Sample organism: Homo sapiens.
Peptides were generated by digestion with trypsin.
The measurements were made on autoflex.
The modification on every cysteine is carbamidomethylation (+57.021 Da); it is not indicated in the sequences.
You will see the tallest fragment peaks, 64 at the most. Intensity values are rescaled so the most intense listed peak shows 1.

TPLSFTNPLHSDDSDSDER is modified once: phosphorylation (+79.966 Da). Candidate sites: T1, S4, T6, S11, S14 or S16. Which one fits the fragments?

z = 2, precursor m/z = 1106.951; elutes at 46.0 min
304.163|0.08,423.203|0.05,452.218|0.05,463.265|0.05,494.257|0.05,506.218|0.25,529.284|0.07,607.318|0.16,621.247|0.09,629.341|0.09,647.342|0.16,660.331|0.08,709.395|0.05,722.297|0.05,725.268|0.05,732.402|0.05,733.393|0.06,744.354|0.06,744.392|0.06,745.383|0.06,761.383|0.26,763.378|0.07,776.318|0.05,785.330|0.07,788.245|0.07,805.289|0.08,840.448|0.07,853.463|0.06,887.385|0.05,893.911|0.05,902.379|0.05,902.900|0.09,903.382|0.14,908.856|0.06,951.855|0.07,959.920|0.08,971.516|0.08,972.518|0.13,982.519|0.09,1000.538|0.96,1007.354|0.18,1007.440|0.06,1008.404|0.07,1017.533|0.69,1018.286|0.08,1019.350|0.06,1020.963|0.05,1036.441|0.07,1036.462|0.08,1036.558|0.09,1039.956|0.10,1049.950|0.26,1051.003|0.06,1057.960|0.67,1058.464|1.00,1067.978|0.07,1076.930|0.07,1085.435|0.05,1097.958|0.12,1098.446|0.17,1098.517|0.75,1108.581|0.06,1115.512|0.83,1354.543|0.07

Agreement with y4 at 506.218 and y5 at 621.247 is found for S14 but not for S16. Ion evidence (y6 at 788.245 and y8 at 1018.286) fits S14, not S11. The site that agrees with b6 at 647.342, b7 at 761.383 and y8 at 1018.286 is S14 and not T6. S14 carries the modification: TPLSFTNPLHSDDS[Phospho]DSDER.

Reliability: highly likely
Fragment annotation: 304.163: y2, 506.218: y4, 621.247: y5, 629.341: b6-H2O, 647.342: b6, 660.331: int. PLSFTN, 733.393: a7, 744.354: b7-NH3, 761.383: b7, 785.330: y14-H3PO4++, 788.245: y6, 805.289: y7-H3PO4, 902.379: y16-H3PO4++, 971.516: b9, 1007.354: y9-H3PO4, 1007.440: y18-H3PO4++, 1018.286: y8, 1057.960: p-H3PO4++, 1058.464: p-H3PO4++ isotope, 1097.958: p-H2O++, 1098.446: p-NH3++, 1108.581: b10, 1354.543: y12-H3PO4